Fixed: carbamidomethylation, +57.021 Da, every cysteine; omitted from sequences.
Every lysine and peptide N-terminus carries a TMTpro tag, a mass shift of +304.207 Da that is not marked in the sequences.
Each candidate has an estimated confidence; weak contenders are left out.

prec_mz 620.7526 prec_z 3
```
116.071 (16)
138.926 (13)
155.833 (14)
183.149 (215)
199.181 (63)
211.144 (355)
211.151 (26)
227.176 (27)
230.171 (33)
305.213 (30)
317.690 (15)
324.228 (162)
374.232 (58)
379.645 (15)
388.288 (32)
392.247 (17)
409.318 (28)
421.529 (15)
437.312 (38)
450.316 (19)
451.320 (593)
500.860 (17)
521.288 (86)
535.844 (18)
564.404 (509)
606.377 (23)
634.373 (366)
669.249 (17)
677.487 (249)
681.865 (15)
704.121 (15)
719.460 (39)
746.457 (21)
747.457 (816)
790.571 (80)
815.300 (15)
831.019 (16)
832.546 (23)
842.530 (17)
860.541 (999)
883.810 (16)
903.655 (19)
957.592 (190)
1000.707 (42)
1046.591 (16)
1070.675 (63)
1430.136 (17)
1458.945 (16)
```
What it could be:
1) SELLLPLLLLK 0.99
Mods: only the fixed ones | Intensity explained: 92% | Bond coverage: 10 of 10 | Source protein: Nuclear pore complex protein Nup133-like (LOC103052110, A0A9F2N420) | Residues: 311-321 | Protein's organism: Python bivittatus | Measured neutral mass: 1859.236 Da
Annotated peaks:
860.541: b5
747.457: b4
451.320: y1
564.404: y2
634.373: b3
211.144: internal-LP
677.487: y3
183.149: internal-LP-CO
957.592: b6
324.228: internal-LLP
521.288: b2
790.571: y4
1070.675: b7
199.181: internal-LL-CO
1000.707: y6
719.460: a4
437.312: internal-LLLP
305.213: whole tag
227.176: internal-LL
606.377: a3
832.546: a5
903.655: y5
392.247: b1
842.530: b5-H2O
500.860: y6^2

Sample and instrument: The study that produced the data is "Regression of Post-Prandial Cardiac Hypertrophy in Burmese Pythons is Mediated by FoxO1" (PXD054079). The sample was sourced from Python bivittatus. Sample conditions: material: heart ventricle tissue; mixed: pooled feeding timepoints (TMT multiplex). Proteolysis was carried out with trypsin. MS instrument: Q Exactive HF-X. These are deconvoluted peaks, so an ion of higher charge, the precursor included, can appear at its 1+ m/z.